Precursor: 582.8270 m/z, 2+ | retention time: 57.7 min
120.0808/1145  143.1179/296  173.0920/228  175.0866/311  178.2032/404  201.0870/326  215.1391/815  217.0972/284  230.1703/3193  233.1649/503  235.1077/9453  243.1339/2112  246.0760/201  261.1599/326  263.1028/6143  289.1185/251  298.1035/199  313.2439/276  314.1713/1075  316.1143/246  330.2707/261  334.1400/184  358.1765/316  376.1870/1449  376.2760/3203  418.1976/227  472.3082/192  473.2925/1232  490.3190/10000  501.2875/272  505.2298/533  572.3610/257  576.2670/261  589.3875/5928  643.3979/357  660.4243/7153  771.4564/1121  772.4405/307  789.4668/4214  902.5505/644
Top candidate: DFLEAVNK(+229.16)
Estimated probability: 0.99
Chemical formula: C50[13C]4H86N11[15N]O16 | Calculated mass: 1163.6389 Da | Precursor error: +0.4 ppm | Bond coverage: 6 of 7 | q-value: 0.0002 | Protein: 26S proteasome regulatory subunit 7 (Psmc2, P46471) | Protein positions: 408-415 | Protein's organism: Mus musculus
Identified fragments: 120.08 F immonium | 173.09 int. EA-CO | 201.09 int. EA | 215.14 int. LE-CO | 230.17 intact tag | 233.16 int. FL-CO | 235.11 a2 | 243.13 int. LE | 261.16 int. FL | 263.10 b2 | 314.17 int. LEA | 358.18 b3-H2O | 376.19 b3 | 376.28 y1 | 472.31 y2-H2O | 473.29 y2-NH3 | 490.32 y2 | 505.23 b4 | 572.36 y3-NH3 | 576.27 b5 | 589.39 y3 | 643.40 y4-NH3 | 660.42 y4 | 771.46 y5-H2O | 772.44 y5-NH3 | 789.47 y5 | 902.55 y6

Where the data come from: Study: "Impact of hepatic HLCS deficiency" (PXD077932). The sample analysed here came from Mus musculus. The sample: run type: fraction series; material: liver; genotype: Hlcs floxed; time: 24 h fasted; tmt mix: eGFP-injected control and iCre-injected Hlcs liver knockout; fraction: 18. Proteolysis was carried out with trypsin. The spectra come from Orbitrap Fusion Lumos, and fragmentation was by HCD.